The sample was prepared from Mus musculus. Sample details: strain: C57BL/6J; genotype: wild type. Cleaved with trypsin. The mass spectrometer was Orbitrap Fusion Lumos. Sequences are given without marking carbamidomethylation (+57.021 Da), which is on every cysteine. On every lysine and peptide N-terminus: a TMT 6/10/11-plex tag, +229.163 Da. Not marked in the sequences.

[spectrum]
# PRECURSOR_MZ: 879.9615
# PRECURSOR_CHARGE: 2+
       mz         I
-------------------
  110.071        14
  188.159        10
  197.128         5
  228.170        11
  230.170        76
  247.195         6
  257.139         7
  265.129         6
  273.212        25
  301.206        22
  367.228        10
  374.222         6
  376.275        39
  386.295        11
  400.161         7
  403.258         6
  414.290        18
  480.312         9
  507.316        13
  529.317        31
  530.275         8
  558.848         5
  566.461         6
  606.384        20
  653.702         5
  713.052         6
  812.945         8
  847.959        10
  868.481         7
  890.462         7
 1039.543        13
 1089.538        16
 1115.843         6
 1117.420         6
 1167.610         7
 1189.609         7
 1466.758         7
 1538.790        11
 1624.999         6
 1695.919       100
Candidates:
* ALDTM(ox)NFDVMK: 99%
Chemical formula: C71[13C]8H129N15[15N]2O23S2
Mass error: -0.8 ppm
Matched intensity: 49%
Protein: Polyadenylate-binding protein (Pabpc4, Q6PHQ9)
Species: Mus musculus
Observed mass: 1757.908 Da
Order taken from the database: T4-N6, F7-D8
Ions assigned:
230.170	whole tag
273.212	a1+
301.206	b1+
376.275	y1+
386.295	a2+
414.290	b2+
507.316	y2+
529.317	b3+
606.384	y3+
847.959	precursor-CH4SO++
868.481	y5+
1089.538	b8-CH4SO+